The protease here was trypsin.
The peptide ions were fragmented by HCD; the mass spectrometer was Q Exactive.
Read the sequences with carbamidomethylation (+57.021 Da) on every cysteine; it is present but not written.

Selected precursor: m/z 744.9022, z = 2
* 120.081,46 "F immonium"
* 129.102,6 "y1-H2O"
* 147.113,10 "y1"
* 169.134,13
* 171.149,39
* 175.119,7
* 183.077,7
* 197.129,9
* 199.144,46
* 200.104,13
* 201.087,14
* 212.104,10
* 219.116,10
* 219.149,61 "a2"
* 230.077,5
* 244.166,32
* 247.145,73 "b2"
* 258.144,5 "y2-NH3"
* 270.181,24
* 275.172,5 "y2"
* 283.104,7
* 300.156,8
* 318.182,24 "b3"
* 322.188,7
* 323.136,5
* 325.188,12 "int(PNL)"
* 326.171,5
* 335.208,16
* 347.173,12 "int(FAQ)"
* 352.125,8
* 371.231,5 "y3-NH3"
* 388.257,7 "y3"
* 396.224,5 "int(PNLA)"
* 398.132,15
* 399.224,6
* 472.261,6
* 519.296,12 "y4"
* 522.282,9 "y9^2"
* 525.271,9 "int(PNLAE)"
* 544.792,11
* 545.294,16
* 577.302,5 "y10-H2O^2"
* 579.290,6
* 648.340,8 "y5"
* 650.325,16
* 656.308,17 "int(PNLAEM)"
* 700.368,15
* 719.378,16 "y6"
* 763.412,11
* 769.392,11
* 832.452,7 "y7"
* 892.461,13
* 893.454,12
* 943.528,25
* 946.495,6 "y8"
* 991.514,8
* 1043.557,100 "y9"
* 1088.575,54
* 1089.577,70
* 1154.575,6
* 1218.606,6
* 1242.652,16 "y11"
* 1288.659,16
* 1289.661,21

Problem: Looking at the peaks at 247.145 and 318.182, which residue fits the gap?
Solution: Gap: 71.037 | Match: alanine (A) | Residue mass: 71.037

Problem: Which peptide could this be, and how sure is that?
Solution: VFAQPNLAEMIQK (almost certain)

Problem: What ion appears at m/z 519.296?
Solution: m/z 519.296 corresponds to y4, i.e. the last 4 residues (MIQK), charge 1+.

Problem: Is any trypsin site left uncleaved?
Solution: There are none.